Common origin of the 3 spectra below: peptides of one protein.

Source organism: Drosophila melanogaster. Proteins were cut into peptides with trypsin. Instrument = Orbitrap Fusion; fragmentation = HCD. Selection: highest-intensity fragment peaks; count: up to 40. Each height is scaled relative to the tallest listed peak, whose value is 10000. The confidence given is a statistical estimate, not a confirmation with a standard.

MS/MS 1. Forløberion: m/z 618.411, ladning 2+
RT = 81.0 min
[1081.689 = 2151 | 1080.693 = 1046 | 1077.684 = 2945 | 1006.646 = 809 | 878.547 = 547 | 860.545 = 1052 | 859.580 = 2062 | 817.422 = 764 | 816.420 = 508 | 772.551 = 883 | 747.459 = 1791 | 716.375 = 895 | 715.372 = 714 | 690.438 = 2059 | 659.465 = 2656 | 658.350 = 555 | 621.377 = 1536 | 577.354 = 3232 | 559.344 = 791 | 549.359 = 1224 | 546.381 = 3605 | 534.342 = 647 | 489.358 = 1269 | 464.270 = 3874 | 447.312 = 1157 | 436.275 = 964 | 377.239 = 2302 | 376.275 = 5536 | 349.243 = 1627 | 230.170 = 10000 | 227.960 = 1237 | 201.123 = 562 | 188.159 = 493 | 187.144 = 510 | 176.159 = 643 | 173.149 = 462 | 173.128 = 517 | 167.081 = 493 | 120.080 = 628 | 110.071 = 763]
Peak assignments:
ion	m/z
immonium F	120.080
SI-CO internal	173.128
SI internal	201.123
cleaved tag	230.170
a1+	349.243
y1+	376.275
b1+	377.239
a2+	436.275
b2+	464.270
y2+	489.358
y3+	546.381
a3+	549.359
b3-H2O+	559.344
b3+	577.354
y4+	659.465
b4+	690.438
b5+	747.459
y5+	772.551
y6+	859.580
b6+	860.545
Proposed peptide: (+229.16)-FSIIGLK(+229.16)
Match probability: 0.99

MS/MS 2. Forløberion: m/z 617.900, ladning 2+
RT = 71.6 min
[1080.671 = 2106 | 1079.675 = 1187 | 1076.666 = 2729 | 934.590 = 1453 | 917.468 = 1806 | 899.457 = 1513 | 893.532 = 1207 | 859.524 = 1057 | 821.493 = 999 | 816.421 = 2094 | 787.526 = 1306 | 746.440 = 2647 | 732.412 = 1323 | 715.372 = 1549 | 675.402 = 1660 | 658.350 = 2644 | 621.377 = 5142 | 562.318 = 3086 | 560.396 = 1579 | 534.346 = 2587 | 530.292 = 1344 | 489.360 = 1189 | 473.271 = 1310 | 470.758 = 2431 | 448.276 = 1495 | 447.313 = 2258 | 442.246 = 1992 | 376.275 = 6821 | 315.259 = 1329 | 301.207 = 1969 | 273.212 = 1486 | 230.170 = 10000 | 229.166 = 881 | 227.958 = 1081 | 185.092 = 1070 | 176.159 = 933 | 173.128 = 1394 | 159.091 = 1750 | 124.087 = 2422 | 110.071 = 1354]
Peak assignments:
ion	m/z
cleaved tag	230.170
a1+	273.212
b1+	301.207
y1+	376.275
b2+	448.276
y2+	489.360
y3+	560.396
b3+	562.318
b4+	675.402
b5+	746.440
y5+	787.526
b6+	859.524
y6+	934.590
Proposed peptide: (+229.16)-AFNLALK(+229.16)
Match probability: 0.99

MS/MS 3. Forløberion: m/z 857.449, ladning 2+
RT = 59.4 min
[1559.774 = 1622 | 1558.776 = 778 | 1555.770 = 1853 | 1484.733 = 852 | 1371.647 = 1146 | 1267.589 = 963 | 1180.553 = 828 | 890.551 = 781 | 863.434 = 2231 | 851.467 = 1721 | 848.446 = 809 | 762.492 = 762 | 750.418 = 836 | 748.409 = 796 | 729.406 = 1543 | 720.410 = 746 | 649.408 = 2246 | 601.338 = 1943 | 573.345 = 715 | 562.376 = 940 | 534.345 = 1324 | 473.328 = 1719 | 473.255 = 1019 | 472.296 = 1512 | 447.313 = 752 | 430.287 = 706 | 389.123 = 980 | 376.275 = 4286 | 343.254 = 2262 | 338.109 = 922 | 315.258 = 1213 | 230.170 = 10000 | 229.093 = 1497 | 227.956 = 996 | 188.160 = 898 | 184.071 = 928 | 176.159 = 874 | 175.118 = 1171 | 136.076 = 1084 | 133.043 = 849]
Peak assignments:
ion	m/z
cleaved tag	230.170
a1+	315.258
b1+	343.254
y1+	376.275
y2-NH3+	430.287
y2+	447.313
b2+	472.296
y3+	534.345
a3+	573.345
b3+	601.338
a4+	720.410
b4+	748.409
y5+	750.418
parent-H2O++	848.446
y6+	851.467
b5+	863.434
b8+	1180.553
b9+	1267.589
y10+	1371.647
Proposed peptide: (+229.16)-LEEFDTSESAK(+229.16)
Match probability: 0.99

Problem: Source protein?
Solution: Poly [ADP-ribose] polymerase (Parp, P35875).

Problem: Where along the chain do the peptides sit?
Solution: AFNLALK (103-109), FSIIGLK (390-396), LEEFDTSESAK (584-594).

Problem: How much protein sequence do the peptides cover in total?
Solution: The protein has 994 residues and they cover 25 of them (3%).